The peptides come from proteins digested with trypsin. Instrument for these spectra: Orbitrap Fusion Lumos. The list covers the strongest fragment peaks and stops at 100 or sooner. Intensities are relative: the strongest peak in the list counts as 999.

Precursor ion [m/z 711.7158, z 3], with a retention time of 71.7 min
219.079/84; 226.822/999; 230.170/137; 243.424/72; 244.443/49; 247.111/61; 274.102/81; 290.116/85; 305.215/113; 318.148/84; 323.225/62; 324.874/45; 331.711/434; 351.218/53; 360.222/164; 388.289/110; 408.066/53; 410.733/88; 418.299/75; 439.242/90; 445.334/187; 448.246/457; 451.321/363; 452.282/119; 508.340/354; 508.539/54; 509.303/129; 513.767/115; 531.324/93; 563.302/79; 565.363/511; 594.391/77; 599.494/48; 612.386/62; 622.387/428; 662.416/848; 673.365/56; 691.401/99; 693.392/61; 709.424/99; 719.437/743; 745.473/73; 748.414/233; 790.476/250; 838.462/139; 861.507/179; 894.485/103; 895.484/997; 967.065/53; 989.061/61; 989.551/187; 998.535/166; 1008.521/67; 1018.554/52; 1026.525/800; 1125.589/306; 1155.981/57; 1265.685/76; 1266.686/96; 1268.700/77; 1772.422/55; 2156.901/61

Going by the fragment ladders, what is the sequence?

The precursor's neutral mass is 2132.126 Da, given m/z 711.7158 and charge 3+.

Here is the y series, read from the C-terminus and starting from water plus a proton (19.018):
y1 451.321: +432.303 = K(+304.21)
y2 508.340: +57.019 = G
y3 565.363: +57.023 = G
y4 662.416: +97.053 = P
y5 719.437: +57.021 = G
y6 790.476: +71.039 = A
y7 861.507: +71.031 = A
Subtracting the last y ion from MH+: 1271.63 = a gap (residues unknown)

Here is the b series, read from the N-terminus and starting from a proton (1.007):
b1 452.282: +451.275 = F with the terminal +304.21
b2 509.303: +57.021 = G
b3 622.387: +113.084 = L/I
b4 709.424: +87.037 = S
b5 838.462: +129.038 = E
b6 895.484: +57.022 = G
b7 1026.525: +131.041 = M
b8 1125.589: +99.064 = V

The complement of y 861.507 lies 147.04 from b 1125.589: M(+15.99)

This spectrum was matched to (tmtpro)-FGISEGMVM(ox)AAGPGGK(tmtpro), which has a computed mass of 2132.126 Da. The mass differences alone cannot distinguish L from I.

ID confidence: very high, 99%
Ion assignments:
m/z 895.48: b(6)
m/z 662.42: y(4)
m/z 1026.53: b(7)
m/z 719.44: y(5)
m/z 565.36: y(3)
m/z 331.71: y(4)++
m/z 622.39: b(3)
m/z 451.32: y(1)
m/z 508.34: y(2)
m/z 1125.59: b(8)
m/z 790.48: y(6)
m/z 861.51: y(7)
m/z 998.54: a(7)
m/z 360.22: y(5)++
m/z 838.46: b(5)
m/z 509.30: b(2)
m/z 452.28: b(1)
m/z 305.22: whole tag
m/z 709.42: b(4)
m/z 290.12: internal M(ox)AA
m/z 318.15: internal VM(ox)A
m/z 219.08: internal M(ox)A
m/z 274.10: internal SEG
m/z 594.39: a(3)
m/z 1008.52: b(7)-H2O
m/z 247.11: internal VM(ox)